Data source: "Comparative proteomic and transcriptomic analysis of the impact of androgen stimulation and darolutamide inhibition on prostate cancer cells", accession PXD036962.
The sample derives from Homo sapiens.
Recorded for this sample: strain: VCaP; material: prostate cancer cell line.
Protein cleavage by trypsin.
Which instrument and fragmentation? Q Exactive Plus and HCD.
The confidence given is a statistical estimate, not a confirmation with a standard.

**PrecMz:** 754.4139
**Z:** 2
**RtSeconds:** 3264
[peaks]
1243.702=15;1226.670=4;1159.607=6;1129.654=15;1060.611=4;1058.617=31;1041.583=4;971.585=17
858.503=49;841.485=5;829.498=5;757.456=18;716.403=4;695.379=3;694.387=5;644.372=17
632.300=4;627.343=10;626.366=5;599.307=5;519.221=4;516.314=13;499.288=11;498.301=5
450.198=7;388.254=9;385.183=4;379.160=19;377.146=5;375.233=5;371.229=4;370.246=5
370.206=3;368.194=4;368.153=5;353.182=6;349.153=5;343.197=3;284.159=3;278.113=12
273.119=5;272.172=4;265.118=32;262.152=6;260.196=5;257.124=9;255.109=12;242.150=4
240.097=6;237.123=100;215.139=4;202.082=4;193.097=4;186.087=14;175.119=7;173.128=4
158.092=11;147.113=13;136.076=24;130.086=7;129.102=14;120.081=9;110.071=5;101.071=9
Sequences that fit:
  TYNASITLQQQLK [0.99]
Modifications: none
Calculated mass: 1506.8042 Da
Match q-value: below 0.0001
Measured neutral mass: 1506.813 Da
Fragment matches:
y1	147.113
y2	260.196
y3	388.254
y4	516.314
y5	644.372
y6	757.456
y7	858.503
y8	971.585
y9	1058.617
y10	1129.654
y11	1243.702
b2	265.118
b3	379.160
b4	450.198
y1-H2O	129.102
y1-NH3	130.086
y3-H2O	370.246
y3-NH3	371.229
y4-H2O	498.301
y4-NH3	499.288
y5-NH3	627.343
y7-NH3	841.485
y9-NH3	1041.583
y11-NH3	1226.670
b5-H2O	519.221
b6-H2O	632.300
a2	237.123
internal NA-CO	158.092
internal NA	186.087
internal IT	215.139
internal LQ	242.150
internal NAS-H2O	255.109
internal QQ	257.124
internal NAS	273.119
internal YN	278.113
internal TLQ	343.197
internal LQQ	370.206
internal QQQ	385.183
immonium Q	101.071
immonium Y	136.076
Probably co-isolated: SGGM[Oxidation]SNELNNIISR (2+, m/z 754.37): y1 175.119, b3 202.082, y2 262.152, y3 375.233, y6 716.403, y10 1159.607